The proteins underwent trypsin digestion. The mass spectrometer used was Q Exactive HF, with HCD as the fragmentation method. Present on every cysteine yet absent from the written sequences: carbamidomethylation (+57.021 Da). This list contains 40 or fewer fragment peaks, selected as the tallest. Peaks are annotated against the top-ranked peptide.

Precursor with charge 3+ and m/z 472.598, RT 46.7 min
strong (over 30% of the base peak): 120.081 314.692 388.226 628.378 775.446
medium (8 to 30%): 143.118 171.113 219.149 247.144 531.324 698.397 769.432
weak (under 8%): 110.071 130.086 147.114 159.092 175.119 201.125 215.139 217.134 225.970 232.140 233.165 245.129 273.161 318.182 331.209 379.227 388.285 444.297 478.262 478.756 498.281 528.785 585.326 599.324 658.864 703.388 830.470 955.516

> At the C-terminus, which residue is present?
R = arginine.

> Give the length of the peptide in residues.
Length: 12 residues.

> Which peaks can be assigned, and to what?
y1	175.119
y4	498.281
y5	599.324
y6	698.397
y7	769.432
y8	955.516
y8++	478.262
y9++	528.785
y10++	585.326
y11++	658.864
b2	247.144
a2	219.149
immonium H	110.071
immonium F	120.081
immonium W	159.092

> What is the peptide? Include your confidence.
VFLTWAVTHSVR [secure, 99%]

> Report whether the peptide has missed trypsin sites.
No.